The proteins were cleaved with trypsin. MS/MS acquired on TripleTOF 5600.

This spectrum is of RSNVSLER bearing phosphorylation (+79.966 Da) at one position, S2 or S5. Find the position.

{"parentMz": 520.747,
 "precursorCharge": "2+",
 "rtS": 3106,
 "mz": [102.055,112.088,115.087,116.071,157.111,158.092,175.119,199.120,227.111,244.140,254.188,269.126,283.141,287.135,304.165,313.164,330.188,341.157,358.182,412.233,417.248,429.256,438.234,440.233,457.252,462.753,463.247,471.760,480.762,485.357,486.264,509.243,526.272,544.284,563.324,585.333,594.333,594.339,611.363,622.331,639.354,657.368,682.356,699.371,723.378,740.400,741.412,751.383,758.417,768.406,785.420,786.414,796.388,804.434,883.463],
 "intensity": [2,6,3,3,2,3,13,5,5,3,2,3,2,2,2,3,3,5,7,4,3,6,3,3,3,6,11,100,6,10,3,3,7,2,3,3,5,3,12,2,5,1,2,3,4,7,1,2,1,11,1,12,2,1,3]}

So it is S5: RSNVS[Phospho]LER. b2 at 244.140, b3 at 358.182 and b4 at 457.252 can be explained by S5 but not by S2.

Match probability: 0.99
Annotated peaks: 102.055 = imm. E; 112.088 = imm. R-NH3; 158.092 = y1-NH3; 175.119 = y1; 227.111 = b2-NH3; 244.140 = b2; 287.135 = y2-NH3; 304.165 = y2; 330.188 = a3; 341.157 = b3-NH3; 358.182 = b3; 417.248 = y3; 429.256 = a4; 457.252 = b4; 471.760 = p-H3PO4^2+; 486.264 = y4-H3PO4; 526.272 = b5-H3PO4; 585.333 = y5-H3PO4; 639.354 = b6-H3PO4; 699.371 = y6-H3PO4; 768.406 = b7-H3PO4; 786.414 = y7-H3PO4